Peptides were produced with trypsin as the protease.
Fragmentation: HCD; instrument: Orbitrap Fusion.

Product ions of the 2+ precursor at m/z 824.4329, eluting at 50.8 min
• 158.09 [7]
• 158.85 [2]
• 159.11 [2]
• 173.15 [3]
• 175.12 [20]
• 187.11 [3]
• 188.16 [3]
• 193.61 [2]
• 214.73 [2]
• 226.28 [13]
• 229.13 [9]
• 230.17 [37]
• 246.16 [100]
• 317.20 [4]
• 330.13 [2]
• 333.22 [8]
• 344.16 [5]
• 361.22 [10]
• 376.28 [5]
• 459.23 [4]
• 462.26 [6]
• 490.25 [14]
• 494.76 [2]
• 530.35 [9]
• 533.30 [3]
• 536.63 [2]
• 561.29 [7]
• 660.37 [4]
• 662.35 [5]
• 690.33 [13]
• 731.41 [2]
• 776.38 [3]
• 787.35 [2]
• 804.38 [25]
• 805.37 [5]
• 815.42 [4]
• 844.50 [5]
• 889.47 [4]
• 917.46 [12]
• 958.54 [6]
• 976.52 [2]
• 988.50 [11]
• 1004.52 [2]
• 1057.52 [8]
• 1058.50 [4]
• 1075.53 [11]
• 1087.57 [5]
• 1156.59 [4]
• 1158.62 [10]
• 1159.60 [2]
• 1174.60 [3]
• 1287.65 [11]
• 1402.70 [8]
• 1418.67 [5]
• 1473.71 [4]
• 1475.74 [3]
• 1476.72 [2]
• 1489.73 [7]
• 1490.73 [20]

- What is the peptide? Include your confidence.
  [+229.1629]-MEAENLASVIDAR
Match probability: 0.99

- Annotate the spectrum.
  y1-17 158.09
int(SV-28) 159.11
y1 175.12
int(SV) 187.11
y2-17 229.13
cleaved tag 230.17
y2 246.16
a1 333.22
y3-17 344.16
a2 462.26
b2 490.25
a3 533.30
b3 561.29
y6 660.37
b4 690.33
y7 731.41
a5 776.38
b5-17 787.35
b5 804.38
precursor-18^2 815.42
y8 844.50
a6 889.47
b6 917.46
y9 958.54
b7 988.50
b8-18 1057.52
b8-17 1058.50
b8 1075.53
y10 1087.57
b9-18 1156.59
y11 1158.62
b9 1174.60
y12 1287.65
b11 1402.70

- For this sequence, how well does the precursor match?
  Calculated m/z 824.4323 implies an error of +0.7 ppm.

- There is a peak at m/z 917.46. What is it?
  The ion b6 accounts for m/z 917.46: the first 6 residues (MEAENL), charge 1+.

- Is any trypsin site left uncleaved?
  No missed sites.